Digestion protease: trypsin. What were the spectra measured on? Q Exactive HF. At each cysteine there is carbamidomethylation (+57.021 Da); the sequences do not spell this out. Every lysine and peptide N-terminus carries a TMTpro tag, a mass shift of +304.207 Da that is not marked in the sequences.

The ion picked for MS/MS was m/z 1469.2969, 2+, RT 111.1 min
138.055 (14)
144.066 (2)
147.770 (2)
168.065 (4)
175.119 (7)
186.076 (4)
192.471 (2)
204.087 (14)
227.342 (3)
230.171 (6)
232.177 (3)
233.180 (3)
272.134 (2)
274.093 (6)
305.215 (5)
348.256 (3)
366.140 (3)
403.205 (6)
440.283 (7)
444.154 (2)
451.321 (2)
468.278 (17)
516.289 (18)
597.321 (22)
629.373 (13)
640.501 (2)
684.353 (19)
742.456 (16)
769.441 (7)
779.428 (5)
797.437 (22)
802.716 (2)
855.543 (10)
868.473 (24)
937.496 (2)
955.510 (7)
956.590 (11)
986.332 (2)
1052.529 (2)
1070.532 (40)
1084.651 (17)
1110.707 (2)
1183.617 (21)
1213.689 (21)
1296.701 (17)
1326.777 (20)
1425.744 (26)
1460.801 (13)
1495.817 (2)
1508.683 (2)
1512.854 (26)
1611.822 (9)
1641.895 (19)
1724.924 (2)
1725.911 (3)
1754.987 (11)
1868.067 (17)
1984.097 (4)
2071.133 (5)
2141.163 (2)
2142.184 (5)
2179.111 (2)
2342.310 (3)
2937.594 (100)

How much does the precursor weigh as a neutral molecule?
2936.579 Da, where the mass equals 2 times (m/z − 1.00728).

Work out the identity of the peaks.
y1 +R: 175.119
y3 +NN: 403.205
y4 +L: 516.289
y5 +I: 629.373
y6 +I: 742.456
y7 +I: 855.543
y8 +T: 956.590
y9 +Q: 1084.651
y10 +E: 1213.689
y11 +I: 1326.777
y12 +W: 1512.854
y13 +E: 1641.895
y14 +L: 1754.987
y15 +L: 1868.067
y18 +ASD: 2141.163
b1 +Y: 468.278
b2 +E: 597.321
b3 +S: 684.353
b4 +L: 797.437
b5 +A: 868.473
b6 +S: 955.510
b7 +D: 1070.532
b8 +L: 1183.617
b9 +L: 1296.701
b10 +E: 1425.744
b11 +W: 1611.822
y2-NH3: 272.134
y12-NH3: 1495.817
b4-H2O: 779.428
b6-H2O: 937.496
b7-H2O: 1052.529
b16-NH3: 2179.111
a1: 440.283
a4: 769.441
prec: 2937.594
cleaved tag: 305.215
y18 13C: 2142.184

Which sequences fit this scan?
YESLASDLLEWIEQTIIILNNR, 99%

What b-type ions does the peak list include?
b1, b2, b3, b4, b5, b6, b7, b8, b9, b10 and b11.

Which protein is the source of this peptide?
Spectrin beta chain (Sptbn1, A6JQC5), residues 307 to 328.